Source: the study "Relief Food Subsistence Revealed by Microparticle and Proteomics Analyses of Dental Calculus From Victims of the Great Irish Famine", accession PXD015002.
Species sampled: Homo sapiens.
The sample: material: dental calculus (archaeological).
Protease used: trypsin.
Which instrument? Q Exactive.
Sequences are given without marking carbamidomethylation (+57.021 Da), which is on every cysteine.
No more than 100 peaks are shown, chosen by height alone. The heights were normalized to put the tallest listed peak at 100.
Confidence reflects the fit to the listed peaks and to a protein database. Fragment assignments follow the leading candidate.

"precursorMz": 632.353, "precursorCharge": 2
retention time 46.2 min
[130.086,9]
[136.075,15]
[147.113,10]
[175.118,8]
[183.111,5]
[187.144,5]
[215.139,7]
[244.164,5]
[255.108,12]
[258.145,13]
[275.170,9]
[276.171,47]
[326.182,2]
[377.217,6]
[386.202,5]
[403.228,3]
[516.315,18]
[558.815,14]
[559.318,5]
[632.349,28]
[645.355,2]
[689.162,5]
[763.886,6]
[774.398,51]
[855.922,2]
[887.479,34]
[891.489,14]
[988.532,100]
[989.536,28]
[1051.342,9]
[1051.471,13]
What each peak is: 147.113 [y1 +K] | 275.170 [y2 +Q] | 403.228 [y3 +Q] | 516.315 [y4 +L] | 645.355 [y5 +E] | 774.398 [y6 +E] | 887.479 [y7 +I] | 988.532 [y8 +T] | 558.815 [y9^2 +K] | 276.171 [b2 +FK] | 377.217 [b3 +T] | 130.086 [y1-NH3] | 258.145 [y2-NH3] | 386.202 [y3-NH3] | 632.349 [precursor^2] | 187.144 [int TI-CO] | 215.139 [int TI] | 559.318 [y9^2 iso1] | 989.536 [y8 iso1]
Ranking:
* FKTIEELQQK - 0.99
Elemental formula: C57H94N14O18 | Bond coverage: 9 of 9 | Precursor neutral mass: 1262.691 Da | Order not fixed by the main ion series: none